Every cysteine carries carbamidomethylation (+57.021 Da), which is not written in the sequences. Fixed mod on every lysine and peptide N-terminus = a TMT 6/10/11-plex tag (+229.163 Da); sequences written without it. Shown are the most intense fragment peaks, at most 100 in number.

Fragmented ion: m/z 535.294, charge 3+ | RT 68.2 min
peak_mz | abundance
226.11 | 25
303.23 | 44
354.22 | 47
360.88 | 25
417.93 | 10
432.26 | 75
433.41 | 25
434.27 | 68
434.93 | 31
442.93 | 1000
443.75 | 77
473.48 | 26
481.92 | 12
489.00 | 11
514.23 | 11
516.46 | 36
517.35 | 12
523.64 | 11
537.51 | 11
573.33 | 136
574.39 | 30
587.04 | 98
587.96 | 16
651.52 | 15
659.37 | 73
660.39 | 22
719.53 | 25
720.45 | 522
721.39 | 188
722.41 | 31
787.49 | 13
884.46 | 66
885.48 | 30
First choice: TELFPQQVEQR
How sure: 0.99
Lower-ranked matches: none in contention
Modifications: only the fixed ones
Calculated mass: 1602.8569 Da
Matched intensity: 79%
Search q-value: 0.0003
Residues the ladder does not order: T1-L3, Q7-V8, E9-R11
Explained peaks:
* 442.93 = y7²⁺
* 473.48 = b6²⁺
* 516.46 = y8²⁺
* 573.33 = b3
* 574.39 = b3 isotope
* 587.04 = b8²⁺
* 659.37 = y5
* 660.39 = y5 isotope
* 720.45 = b4
* 721.39 = b4 isotope
* 787.49 = y6
* 884.46 = y7
* 885.48 = y7 isotope

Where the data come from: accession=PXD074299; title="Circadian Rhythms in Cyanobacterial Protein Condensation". Sample source (organism): Synechococcus elongatus PCC 7942 = FACHB-805. Sample details: strain: PCC 7942; time: dawn; extract: insoluble pellet fraction. Proteins were proteolysed with trypsin. Setup: Orbitrap Fusion Lumos, CID. Low-resolution MS/MS; allow 0.5 m/z on fragment masses.